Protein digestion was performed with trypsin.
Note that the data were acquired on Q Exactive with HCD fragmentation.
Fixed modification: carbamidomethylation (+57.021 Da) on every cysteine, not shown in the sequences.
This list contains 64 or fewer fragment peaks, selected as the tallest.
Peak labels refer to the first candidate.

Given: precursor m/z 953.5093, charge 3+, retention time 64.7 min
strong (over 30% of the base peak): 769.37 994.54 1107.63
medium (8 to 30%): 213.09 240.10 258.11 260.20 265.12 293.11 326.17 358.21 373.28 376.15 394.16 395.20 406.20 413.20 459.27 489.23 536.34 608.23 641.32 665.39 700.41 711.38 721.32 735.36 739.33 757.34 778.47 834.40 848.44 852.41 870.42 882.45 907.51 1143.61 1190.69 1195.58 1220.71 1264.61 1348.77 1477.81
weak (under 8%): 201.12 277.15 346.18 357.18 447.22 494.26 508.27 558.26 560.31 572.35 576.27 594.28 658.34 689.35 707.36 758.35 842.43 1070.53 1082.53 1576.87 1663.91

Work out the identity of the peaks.
994.54 = y8, 1107.63 = y9, 536.34 = y4, 852.41 = b7-18, 778.47 = y6, 293.11 = b2, 907.51 = y7, 870.42 = b7, 1220.71 = y10, 326.17 = internal-LPD, 1348.77 = y11, 665.39 = y5, 394.16 = b3, 1477.81 = y12, 260.20 = y2, 213.09 = internal-PD, 376.15 = b3-18, 739.33 = b6-18, 641.32 = internal-PDLSVE, 373.28 = y3, 757.34 = b6, 265.12 = a2, 258.11 = internal-EQ, 240.10 = internal-EQ-18, 413.20 = internal-PDLS, 489.23 = b4-18, 406.20 = internal-IEY, 1264.61 = b11-18, 1195.58 = b10, 277.15 = internal-YL, 1663.91 = y14, 594.28 = b5, 357.18 = internal-VEQ, 842.43 = a7, 576.27 = b5-18, 1576.87 = y13, 201.12 = internal-LS

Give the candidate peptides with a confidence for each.
YETLSYLPDLSVEQLLSEIEYLLK
Assignment confidence: good, 90%

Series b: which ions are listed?
b2, b3, b5, b6, b7 and b10.

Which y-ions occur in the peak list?
y2, y3, y4, y5, y6, y7, y8, y9, y10, y11, y12, y13 and y14.

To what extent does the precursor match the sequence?
Referenced to the computed m/z of 953.5036, the error is +6.0 ppm.